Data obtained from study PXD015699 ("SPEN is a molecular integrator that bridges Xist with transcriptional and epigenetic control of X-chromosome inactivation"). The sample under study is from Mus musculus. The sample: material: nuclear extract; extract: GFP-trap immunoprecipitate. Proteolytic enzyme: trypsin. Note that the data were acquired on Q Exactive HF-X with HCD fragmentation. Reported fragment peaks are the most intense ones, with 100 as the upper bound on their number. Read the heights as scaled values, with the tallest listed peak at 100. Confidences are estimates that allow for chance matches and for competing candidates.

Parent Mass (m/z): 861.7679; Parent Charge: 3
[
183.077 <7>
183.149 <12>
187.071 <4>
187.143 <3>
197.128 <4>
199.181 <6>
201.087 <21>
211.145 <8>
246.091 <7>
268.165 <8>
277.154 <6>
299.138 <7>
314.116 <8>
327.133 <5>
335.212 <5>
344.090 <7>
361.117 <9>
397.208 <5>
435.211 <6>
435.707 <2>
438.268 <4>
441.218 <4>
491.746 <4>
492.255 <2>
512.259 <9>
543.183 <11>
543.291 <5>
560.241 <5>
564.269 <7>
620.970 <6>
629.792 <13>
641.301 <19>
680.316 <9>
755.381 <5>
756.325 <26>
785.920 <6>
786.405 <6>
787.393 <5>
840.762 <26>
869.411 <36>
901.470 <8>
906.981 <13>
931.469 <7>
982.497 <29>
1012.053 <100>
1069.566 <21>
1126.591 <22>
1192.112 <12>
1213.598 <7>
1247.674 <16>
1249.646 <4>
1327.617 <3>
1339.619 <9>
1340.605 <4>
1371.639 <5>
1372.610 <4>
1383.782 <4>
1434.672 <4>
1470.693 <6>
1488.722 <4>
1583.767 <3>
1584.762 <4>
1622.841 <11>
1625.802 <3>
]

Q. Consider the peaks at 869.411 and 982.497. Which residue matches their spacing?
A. They sit 113.086 apart, and that matches leucine or isoleucine (L/I) (residue mass 113.084).

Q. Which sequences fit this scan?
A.
  EAMNDPLLERYGVIILDEAHER (confidence 0.99)

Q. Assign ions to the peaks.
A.
441.218,y3
512.259,y4
641.301,y5
756.325,y6
869.411,y7
435.211,y7(2+)
982.497,y8
491.746,y8(2+)
785.920,y13(2+)
906.981,y15(2+)
1012.053,y17(2+)
1069.566,y18(2+)
1126.591,y19(2+)
1192.112,y20(2+)
201.087,b2
1488.722,b13
183.077,b2-18
314.116,b3-18
543.183,b5-18
1371.639,b12-18
1372.610,b12-17
1470.693,b13-18
1584.762,b14-17
183.149,int. PL-28
211.145,int. PL
246.091,int. MN
327.133,int. NDP
361.117,int. MND

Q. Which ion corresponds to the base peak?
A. Assignment for m/z 1012.053: y17(2+), i.e. the last 17 residues (PLLERYGVIILDEAHER), charge 2+.

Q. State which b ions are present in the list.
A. b2 and b13.

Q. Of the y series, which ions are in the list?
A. y3, y4, y5, y6, y7, y8, y13, y15, y17, y18, y19 and y20.